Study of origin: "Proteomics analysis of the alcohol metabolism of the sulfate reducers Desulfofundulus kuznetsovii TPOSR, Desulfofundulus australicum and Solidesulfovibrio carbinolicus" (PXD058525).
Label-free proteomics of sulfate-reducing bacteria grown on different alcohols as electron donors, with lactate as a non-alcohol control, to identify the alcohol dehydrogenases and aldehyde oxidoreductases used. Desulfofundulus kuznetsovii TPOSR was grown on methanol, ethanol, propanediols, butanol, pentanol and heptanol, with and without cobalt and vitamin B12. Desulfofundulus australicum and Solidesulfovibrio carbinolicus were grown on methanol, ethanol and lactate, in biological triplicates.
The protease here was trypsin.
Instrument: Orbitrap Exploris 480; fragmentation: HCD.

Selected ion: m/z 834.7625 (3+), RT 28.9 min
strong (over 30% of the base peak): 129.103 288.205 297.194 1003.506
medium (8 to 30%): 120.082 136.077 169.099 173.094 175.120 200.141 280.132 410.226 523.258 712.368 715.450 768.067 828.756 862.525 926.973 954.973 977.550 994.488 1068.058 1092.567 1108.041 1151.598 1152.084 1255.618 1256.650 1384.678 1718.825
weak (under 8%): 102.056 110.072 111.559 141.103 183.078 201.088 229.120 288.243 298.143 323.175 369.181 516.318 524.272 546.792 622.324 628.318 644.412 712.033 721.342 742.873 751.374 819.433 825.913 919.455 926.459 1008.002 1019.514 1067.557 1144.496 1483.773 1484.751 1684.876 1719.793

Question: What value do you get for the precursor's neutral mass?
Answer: It comes to 2501.266 Da, via (m/z − 1.00728) × 3.

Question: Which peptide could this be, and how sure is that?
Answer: EAPAKPGPAAEVEYDDFAKLDLR 0.99

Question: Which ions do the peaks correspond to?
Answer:
m/z 1003.506: y18++
m/z 288.205: y2+
m/z 297.194: int PAK
m/z 768.067: y21+++
m/z 1384.678: y11+
m/z 1255.618: y10+
m/z 1092.567: y9+
m/z 828.756: precursor-H2O+++
m/z 410.226: b9++
m/z 173.094: a2+
m/z 977.550: y8+
m/z 862.525: y7+
m/z 715.450: y6+
m/z 1151.598: y21++
m/z 1068.058: y19++ M+1
m/z 169.099: int AP
m/z 136.077: imm(Y)
m/z 523.258: int PGPAAE
m/z 175.120: y1+
m/z 120.082: imm(F)
m/z 1108.041: b21++
m/z 280.132: b3-H2O+
m/z 994.488: y18-H2O++
m/z 200.141: int AK
m/z 954.973: y17++
m/z 644.412: y5+
m/z 201.088: b2+
m/z 1019.514: b11+
m/z 1067.557: y19++
m/z 628.318: y10++
m/z 102.056: a1+
m/z 323.175: int PGPA
m/z 926.459: y16++
m/z 516.318: y4+
m/z 298.143: b3+
m/z 819.433: b9+
m/z 369.181: b4+
m/z 1483.773: y12+
m/z 183.078: b2-H2O+
m/z 141.103: int AP-CO
m/z 229.120: int EV
m/z 546.792: y9++